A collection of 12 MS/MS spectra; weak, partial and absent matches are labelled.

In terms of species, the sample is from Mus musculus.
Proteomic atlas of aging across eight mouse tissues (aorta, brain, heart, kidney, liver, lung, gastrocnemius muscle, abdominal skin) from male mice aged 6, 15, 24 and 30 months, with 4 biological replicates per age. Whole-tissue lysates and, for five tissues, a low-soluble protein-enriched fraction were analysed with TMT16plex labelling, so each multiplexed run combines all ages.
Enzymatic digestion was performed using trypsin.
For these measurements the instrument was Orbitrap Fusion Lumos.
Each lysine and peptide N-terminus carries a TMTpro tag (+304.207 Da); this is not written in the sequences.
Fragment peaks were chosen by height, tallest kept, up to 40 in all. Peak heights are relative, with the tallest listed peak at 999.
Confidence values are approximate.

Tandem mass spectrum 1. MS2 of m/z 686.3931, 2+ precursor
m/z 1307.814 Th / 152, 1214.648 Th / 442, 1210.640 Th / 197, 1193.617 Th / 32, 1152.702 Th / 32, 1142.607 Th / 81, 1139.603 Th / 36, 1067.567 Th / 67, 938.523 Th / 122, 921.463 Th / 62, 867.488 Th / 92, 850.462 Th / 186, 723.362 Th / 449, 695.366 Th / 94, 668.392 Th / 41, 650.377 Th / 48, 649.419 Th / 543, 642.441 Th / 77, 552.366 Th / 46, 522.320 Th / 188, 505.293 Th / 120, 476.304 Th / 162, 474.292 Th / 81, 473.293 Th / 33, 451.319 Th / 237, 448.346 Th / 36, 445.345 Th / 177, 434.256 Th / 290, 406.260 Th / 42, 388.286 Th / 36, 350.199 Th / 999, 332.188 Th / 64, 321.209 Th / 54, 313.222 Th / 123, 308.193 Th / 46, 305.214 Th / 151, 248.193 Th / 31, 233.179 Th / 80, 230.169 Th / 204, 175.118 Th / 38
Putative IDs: unidentified
Measured neutral mass: 1370.772 Da

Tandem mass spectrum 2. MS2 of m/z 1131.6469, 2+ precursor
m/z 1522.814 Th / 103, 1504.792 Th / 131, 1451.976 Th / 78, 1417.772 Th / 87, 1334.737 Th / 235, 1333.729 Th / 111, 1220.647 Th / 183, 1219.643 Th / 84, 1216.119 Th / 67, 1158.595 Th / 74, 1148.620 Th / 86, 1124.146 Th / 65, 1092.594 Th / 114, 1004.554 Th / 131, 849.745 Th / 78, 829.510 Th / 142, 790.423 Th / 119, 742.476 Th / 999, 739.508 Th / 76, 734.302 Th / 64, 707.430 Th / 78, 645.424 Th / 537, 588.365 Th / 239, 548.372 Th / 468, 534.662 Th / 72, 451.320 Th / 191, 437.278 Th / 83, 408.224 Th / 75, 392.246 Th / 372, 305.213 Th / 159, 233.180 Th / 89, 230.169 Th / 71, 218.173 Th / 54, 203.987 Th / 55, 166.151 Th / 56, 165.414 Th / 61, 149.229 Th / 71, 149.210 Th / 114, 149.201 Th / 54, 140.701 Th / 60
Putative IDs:
#1 SPVSDTLSGALTSPPPK (near certain, 99%)
Chemical formula: C88[13C]14H170N20[15N]4O32
Precursor mass error: +1.3 ppm
From protein: Nascent polypeptide-associated complex subunit alpha, muscle-specific form (Naca, P70670)
Measured neutral mass: 2261.279 Da
Assigned peaks:
m/z 1522.814 Th / 103 = unassigned, 1504.792 Th / 131 = unassigned, 1451.976 Th / 78 = unassigned, 1417.772 Th / 87 = unassigned, 1334.737 Th / 235 = unassigned, 1333.729 Th / 111 = unassigned, 1220.647 Th / 183 = unassigned, 1219.643 Th / 84 = b10, 1216.119 Th / 67 = unassigned, 1158.595 Th / 74 = unassigned, 1148.620 Th / 86 = b9, 1124.146 Th / 65 = unassigned, 1092.594 Th / 114 = unassigned, 1004.554 Th / 131 = b7, 849.745 Th / 78 = unassigned, 829.510 Th / 142 = y5, 790.423 Th / 119 = b5, 742.476 Th / 999 = y4, 739.508 Th / 76 = unassigned, 734.302 Th / 64 = unassigned, 707.430 Th / 78 = unassigned, 645.424 Th / 537 = y3, 588.365 Th / 239 = b3, 548.372 Th / 468 = y2, 534.662 Th / 72 = unassigned, 451.320 Th / 191 = y1, 437.278 Th / 83 = unassigned, 408.224 Th / 75 = unassigned, 392.246 Th / 372 = b1, 305.213 Th / 159 = intact tag, 233.180 Th / 89 = unassigned, 230.169 Th / 71 = unassigned, 218.173 Th / 54 = unassigned, 203.987 Th / 55 = unassigned, 166.151 Th / 56 = unassigned, 165.414 Th / 61 = unassigned, 149.229 Th / 71 = unassigned, 149.210 Th / 114 = unassigned, 149.201 Th / 54 = unassigned, 140.701 Th / 60 = unassigned

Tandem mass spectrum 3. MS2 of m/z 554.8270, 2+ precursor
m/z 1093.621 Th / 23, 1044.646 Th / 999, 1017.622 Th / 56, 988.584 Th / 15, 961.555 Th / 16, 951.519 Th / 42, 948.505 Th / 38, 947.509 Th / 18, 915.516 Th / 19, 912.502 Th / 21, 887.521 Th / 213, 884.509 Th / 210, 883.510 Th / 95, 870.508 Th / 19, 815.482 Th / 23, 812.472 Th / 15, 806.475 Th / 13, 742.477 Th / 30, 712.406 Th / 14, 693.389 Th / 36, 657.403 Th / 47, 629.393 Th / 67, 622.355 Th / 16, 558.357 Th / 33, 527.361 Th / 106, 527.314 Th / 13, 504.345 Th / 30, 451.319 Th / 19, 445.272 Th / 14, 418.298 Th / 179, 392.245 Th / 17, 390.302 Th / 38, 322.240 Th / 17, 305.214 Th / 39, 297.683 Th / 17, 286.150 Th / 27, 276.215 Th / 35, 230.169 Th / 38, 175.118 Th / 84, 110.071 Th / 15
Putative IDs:
#1 M(ox)GALLQR (likely, 65%)
#2 M(ox)ALGLQR (long shot, 15%)
#3 anything else (long shot, 20%)
More than one peptide fits the precursor and some of the fragments.
Measured neutral mass: 1107.639 Da
Assigned peaks (best match):
m/z 1093.621 Th / 23 = unassigned, 1044.646 Th / 999 = unassigned, 1017.622 Th / 56 = unassigned, 988.584 Th / 15 = unassigned, 961.555 Th / 16 = unassigned, 951.519 Th / 42 = unassigned, 948.505 Th / 38 = unassigned, 947.509 Th / 18 = unassigned, 915.516 Th / 19 = unassigned, 912.502 Th / 21 = unassigned, 887.521 Th / 213 = unassigned, 884.509 Th / 210 = unassigned, 883.510 Th / 95 = unassigned, 870.508 Th / 19 = unassigned, 815.482 Th / 23 = unassigned, 812.472 Th / 15 = unassigned, 806.475 Th / 13 = b5, 742.477 Th / 30 = b5-CH4SO, 712.406 Th / 14 = unassigned, 693.389 Th / 36 = b4, 657.403 Th / 47 = y6, 629.393 Th / 67 = b4-CH4SO, 622.355 Th / 16 = unassigned, 558.357 Th / 33 = unassigned, 527.361 Th / 106 = unassigned, 527.314 Th / 13 = unassigned, 504.345 Th / 30 = unassigned, 451.319 Th / 19 = unassigned, 445.272 Th / 14 = b2-CH4SO, 418.298 Th / 179 = unassigned, 392.245 Th / 17 = unassigned, 390.302 Th / 38 = unassigned, 322.240 Th / 17 = unassigned, 305.214 Th / 39 = intact tag, 297.683 Th / 17 = unassigned, 286.150 Th / 27 = y2-NH3, 276.215 Th / 35 = unassigned, 230.169 Th / 38 = unassigned, 175.118 Th / 84 = y1, 110.071 Th / 15 = unassigned

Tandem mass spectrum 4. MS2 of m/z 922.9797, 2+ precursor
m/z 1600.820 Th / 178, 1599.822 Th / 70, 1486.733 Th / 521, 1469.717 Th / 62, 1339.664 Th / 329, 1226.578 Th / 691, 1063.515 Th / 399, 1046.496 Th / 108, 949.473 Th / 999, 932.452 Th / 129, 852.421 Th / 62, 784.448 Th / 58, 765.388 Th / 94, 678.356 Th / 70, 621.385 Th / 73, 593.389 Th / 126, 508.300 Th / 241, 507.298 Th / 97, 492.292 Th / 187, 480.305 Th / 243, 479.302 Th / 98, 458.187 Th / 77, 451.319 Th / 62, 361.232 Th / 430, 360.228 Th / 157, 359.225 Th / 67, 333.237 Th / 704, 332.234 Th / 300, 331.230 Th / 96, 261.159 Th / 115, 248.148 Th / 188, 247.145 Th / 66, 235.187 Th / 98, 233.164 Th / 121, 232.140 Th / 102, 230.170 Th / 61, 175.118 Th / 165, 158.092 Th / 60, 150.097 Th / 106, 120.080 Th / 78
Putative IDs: unassigned
Measured neutral mass: 1843.945 Da

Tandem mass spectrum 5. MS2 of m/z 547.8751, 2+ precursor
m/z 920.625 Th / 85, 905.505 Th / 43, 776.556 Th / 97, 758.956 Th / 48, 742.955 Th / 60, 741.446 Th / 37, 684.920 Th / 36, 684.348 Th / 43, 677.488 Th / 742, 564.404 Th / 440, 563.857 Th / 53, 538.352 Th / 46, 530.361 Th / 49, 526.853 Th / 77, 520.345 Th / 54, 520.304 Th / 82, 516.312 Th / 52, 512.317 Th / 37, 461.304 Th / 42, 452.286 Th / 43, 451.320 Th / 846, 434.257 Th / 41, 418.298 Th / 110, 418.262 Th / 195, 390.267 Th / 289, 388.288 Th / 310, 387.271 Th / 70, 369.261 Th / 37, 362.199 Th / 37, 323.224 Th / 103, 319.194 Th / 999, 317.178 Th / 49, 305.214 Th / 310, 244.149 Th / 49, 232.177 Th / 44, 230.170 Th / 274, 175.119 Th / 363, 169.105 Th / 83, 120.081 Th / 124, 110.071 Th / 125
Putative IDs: no confident match
Measured neutral mass: 1093.736 Da

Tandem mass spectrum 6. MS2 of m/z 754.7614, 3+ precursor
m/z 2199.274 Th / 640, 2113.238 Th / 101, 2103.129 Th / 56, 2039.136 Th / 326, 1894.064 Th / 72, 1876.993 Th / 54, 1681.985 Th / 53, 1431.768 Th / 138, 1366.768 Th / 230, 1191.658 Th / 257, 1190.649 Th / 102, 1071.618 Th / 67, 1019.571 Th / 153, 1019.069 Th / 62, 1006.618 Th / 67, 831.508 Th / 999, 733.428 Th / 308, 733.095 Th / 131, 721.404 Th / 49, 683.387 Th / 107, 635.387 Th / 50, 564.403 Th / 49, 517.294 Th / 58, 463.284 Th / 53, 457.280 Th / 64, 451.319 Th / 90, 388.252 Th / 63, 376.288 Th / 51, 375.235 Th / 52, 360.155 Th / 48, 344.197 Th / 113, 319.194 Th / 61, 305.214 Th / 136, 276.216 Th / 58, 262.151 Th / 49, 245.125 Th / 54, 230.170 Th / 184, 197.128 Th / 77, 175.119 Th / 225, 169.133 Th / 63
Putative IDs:
#1 M(ox)EMRLEVLTSTSIK (long shot, 35%)
#2 MEM(ox)RLEVLTSTSIK (long shot, 20%)
#3 TEGSSLRDLLHSGPGK (long shot, 10%)
#4 anything else (long shot, 35%)
Measured neutral mass: 2261.262 Da
Assigned peaks (best match):
m/z 2199.274 Th / 640 = unassigned, 2113.238 Th / 101 = unassigned, 2103.129 Th / 56 = unassigned, 2039.136 Th / 326 = unassigned, 1894.064 Th / 72 = unassigned, 1876.993 Th / 54 = unassigned, 1681.985 Th / 53 = y12, 1431.768 Th / 138 = unassigned, 1366.768 Th / 230 = unassigned, 1191.658 Th / 257 = unassigned, 1190.649 Th / 102 = unassigned, 1071.618 Th / 67 = unassigned, 1019.571 Th / 153 = unassigned, 1019.069 Th / 62 = unassigned, 1006.618 Th / 67 = unassigned, 831.508 Th / 999 = unassigned, 733.428 Th / 308 = prec-CH4SO+++, 733.095 Th / 131 = unassigned, 721.404 Th / 49 = unassigned, 683.387 Th / 107 = unassigned, 635.387 Th / 50 = unassigned, 564.403 Th / 49 = y2, 517.294 Th / 58 = b2-CH4SO, 463.284 Th / 53 = unassigned, 457.280 Th / 64 = unassigned, 451.319 Th / 90 = y1, 388.252 Th / 63 = unassigned, 376.288 Th / 51 = unassigned, 375.235 Th / 52 = unassigned, 360.155 Th / 48 = unassigned, 344.197 Th / 113 = unassigned, 319.194 Th / 61 = unassigned, 305.214 Th / 136 = intact tag, 276.216 Th / 58 = unassigned, 262.151 Th / 49 = unassigned, 245.125 Th / 54 = unassigned, 230.170 Th / 184 = unassigned, 197.128 Th / 77 = unassigned, 175.119 Th / 225 = unassigned, 169.133 Th / 63 = unassigned

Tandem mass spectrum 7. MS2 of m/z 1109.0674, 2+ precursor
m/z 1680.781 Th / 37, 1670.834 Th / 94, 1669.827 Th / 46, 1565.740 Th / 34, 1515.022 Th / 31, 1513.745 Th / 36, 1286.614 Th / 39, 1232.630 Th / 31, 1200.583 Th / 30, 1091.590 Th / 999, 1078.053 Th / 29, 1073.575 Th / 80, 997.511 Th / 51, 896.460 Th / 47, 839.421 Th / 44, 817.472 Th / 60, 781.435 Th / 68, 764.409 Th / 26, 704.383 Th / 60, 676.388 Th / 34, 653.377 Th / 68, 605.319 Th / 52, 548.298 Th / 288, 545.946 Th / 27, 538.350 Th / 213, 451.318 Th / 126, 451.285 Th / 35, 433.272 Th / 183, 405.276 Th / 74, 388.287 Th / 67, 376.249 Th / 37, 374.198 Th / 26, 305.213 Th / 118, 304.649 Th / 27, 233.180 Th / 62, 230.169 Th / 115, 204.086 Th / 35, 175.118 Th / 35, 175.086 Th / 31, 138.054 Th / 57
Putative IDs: not identified
Measured neutral mass: 2216.120 Da

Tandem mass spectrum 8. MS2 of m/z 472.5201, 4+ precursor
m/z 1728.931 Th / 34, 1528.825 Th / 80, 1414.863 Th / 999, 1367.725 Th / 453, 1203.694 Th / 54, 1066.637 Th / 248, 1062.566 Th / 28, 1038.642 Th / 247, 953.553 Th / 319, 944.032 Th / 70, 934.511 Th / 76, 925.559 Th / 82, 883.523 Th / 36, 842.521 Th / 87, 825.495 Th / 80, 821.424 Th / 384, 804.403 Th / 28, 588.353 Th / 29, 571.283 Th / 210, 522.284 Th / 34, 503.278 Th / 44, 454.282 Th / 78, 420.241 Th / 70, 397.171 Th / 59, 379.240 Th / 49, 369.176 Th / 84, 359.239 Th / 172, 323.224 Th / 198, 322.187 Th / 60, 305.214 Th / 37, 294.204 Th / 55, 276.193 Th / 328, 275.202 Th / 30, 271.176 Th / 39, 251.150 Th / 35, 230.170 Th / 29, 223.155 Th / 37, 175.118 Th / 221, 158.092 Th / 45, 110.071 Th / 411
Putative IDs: no reliable match
Measured neutral mass: 1886.051 Da

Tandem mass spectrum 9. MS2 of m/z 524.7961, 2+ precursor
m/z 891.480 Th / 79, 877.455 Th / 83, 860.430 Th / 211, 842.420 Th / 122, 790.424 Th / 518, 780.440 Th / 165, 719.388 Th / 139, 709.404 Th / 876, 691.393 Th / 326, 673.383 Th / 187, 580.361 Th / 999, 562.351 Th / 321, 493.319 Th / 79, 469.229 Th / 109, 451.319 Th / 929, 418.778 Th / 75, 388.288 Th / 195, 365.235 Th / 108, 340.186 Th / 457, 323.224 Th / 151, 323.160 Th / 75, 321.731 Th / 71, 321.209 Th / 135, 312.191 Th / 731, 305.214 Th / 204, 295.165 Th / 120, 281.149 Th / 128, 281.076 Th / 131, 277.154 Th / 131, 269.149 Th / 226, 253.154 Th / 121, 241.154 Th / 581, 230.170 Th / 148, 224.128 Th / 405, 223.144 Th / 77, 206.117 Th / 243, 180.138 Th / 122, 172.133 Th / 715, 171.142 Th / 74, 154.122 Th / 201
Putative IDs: no reliable match
Measured neutral mass: 1047.578 Da

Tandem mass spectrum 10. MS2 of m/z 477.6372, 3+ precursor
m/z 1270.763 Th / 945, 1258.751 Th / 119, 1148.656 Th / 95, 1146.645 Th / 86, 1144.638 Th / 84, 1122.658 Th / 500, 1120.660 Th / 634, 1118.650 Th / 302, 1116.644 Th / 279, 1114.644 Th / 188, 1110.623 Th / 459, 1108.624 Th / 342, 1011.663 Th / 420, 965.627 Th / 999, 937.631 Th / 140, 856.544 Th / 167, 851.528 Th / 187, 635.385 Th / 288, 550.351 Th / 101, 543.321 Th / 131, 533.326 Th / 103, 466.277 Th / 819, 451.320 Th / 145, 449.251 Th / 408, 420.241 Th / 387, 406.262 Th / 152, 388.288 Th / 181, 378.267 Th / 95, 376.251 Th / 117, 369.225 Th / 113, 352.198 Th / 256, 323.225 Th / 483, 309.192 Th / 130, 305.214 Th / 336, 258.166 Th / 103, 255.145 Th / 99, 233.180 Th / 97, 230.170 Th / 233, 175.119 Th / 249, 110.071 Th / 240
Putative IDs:
#1 DLKPPPR (likely, 80%)
#2 anything else (long shot, 20%)
Measured neutral mass: 1429.890 Da
Assigned peaks:
m/z 1270.763 Th / 945 = unassigned, 1258.751 Th / 119 = unassigned, 1148.656 Th / 95 = unassigned, 1146.645 Th / 86 = unassigned, 1144.638 Th / 84 = unassigned, 1122.658 Th / 500 = unassigned, 1120.660 Th / 634 = unassigned, 1118.650 Th / 302 = unassigned, 1116.644 Th / 279 = unassigned, 1114.644 Th / 188 = unassigned, 1110.623 Th / 459 = unassigned, 1108.624 Th / 342 = unassigned, 1011.663 Th / 420 = y6, 965.627 Th / 999 = b3, 937.631 Th / 140 = a3, 856.544 Th / 167 = unassigned, 851.528 Th / 187 = unassigned, 635.385 Th / 288 = unassigned, 550.351 Th / 101 = unassigned, 543.321 Th / 131 = unassigned, 533.326 Th / 103 = b2, 466.277 Th / 819 = y4, 451.320 Th / 145 = unassigned, 449.251 Th / 408 = y4-NH3, 420.241 Th / 387 = b1, 406.262 Th / 152 = unassigned, 388.288 Th / 181 = unassigned, 378.267 Th / 95 = unassigned, 376.251 Th / 117 = unassigned, 369.225 Th / 113 = y3, 352.198 Th / 256 = y3-NH3, 323.225 Th / 483 = unassigned, 309.192 Th / 130 = unassigned, 305.214 Th / 336 = intact tag, 258.166 Th / 103 = unassigned, 255.145 Th / 99 = y2-NH3, 233.180 Th / 97 = unassigned, 230.170 Th / 233 = unassigned, 175.119 Th / 249 = y1, 110.071 Th / 240 = unassigned

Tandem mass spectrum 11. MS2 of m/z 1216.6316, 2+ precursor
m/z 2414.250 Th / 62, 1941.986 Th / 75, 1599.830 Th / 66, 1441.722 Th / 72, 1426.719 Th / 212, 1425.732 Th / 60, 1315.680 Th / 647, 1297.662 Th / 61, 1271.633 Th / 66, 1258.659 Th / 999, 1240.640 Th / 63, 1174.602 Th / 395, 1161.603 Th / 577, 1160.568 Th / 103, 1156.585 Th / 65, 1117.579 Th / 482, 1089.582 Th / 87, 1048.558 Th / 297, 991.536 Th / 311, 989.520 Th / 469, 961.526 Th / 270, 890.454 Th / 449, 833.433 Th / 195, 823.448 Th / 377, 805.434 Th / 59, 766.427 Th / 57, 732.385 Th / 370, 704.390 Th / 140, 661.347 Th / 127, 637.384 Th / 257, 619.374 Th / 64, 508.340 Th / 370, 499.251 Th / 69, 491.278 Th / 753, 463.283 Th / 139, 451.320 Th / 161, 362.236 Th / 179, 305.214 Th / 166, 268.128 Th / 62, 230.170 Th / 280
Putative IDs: no reliable match
Measured neutral mass: 2431.249 Da

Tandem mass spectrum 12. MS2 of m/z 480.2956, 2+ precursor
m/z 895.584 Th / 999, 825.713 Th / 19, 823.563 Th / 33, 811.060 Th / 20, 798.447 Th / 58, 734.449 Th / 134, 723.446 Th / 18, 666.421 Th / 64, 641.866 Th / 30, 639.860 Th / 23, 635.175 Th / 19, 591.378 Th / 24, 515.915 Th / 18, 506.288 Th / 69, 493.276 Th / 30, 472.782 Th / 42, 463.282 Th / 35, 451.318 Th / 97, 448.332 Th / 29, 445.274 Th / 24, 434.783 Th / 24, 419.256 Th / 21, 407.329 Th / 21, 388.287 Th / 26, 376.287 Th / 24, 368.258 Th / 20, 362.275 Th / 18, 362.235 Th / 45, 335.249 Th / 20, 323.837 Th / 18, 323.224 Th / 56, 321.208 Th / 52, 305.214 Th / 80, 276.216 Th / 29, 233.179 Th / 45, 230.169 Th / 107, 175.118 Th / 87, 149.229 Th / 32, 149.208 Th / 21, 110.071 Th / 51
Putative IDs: no peptide assigned
Measured neutral mass: 958.577 Da